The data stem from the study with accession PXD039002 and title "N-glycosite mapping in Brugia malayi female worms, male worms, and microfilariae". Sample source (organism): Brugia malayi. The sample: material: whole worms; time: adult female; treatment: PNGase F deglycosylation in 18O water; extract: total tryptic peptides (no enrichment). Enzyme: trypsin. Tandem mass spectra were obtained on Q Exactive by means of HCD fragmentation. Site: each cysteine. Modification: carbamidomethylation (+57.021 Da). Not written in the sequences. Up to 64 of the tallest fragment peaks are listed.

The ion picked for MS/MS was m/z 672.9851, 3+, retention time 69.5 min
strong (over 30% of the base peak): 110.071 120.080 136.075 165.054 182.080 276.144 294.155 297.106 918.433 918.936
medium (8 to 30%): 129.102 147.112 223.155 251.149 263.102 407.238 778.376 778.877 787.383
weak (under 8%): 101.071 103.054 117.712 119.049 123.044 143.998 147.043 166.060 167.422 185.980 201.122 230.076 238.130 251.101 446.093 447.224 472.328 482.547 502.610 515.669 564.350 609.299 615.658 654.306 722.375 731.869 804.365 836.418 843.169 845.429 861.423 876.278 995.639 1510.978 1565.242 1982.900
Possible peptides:
- GVHISDINGQIHSSQFDY: 99%
PTMs: none
Calculated monoisotopic mass: 2015.9337 Da
Precursor mass error: -0.1 ppm
Intensity explained: 75%
Backbone bonds with an ion: 9 of 17
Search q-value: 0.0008
Protein match: UNC-52/Perlecan, putative (Bm8494, A0A4E9FES7)
Position in protein: 456-473
Observed mass: 2015.933 Da
Specificity: one end was not made by the enzyme
Order taken from the database: G1-H3, S5-D6, Q10-Q15
Fragment annotation: 110.071 [imm H], 136.075 [imm Y], 182.080 [y1], 294.155 [b3], 120.080 [imm F], 918.936 [b17 2+ isotope], 276.144 [b3-H2O], 918.433 [b17 2+], 297.106 [y2], 787.383 [b15 2+], 251.149 [int HI], 263.102 [int FD], 778.877 [b15-NH3 2+], 223.155 [int HI-CO], 407.238 [b4], 129.102 [a2], 778.376 [b15-H2O 2+], 201.122 [int IS], 447.224 [b9 2+], 722.375 [b7], 101.071 [imm Q], 836.418 [b8], 609.299 [b6]